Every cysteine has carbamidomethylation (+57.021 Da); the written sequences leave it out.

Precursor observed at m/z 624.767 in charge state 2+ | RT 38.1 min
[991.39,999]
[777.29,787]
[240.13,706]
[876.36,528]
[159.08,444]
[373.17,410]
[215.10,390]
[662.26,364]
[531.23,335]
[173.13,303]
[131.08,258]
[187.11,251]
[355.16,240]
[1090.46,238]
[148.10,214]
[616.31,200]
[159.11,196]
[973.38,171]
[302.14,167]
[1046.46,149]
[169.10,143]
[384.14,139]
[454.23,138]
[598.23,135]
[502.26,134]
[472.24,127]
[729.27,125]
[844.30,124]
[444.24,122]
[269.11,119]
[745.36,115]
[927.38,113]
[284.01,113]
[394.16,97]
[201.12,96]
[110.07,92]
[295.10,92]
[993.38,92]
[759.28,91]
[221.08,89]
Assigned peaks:
  394.16 y3
  531.23 y4
  662.26 y5
  777.29 y6
  876.36 y7
  991.39 y8
  1090.46 y9
  159.08 b2
  373.17 b4
  472.24 b5
  759.28 y6-H2O
  927.38 y8-CH4SO
  973.38 y8-H2O
  240.13 b3-H2O
  355.16 b4-H2O
  454.23 b5-H2O
  131.08 a2
  444.24 a5
  159.11 int(SV-CO)
  169.10 int(SV-H2O)
  187.11 int(SV)
  215.10 int(VD)
  269.11 int(MH)
  384.14 int(DMH)
  110.07 imm(H)
What it could be: {"ASVDVDMHM(+15.99)DL": 0.99}
Theoretical neutral mass: 1247.5162 Da | Bonds covered: 7 of 10 | From protein: Beta,beta-carotene 15,15'-dioxygenase (BCO1, Q9HAY6) | Protein positions: 503-513 | Organism: Homo sapiens | Residues whose order the peaks leave open: A1-S2, M9-L11

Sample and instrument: Sample source (organism): Homo sapiens. Fragmentation technique: HCD.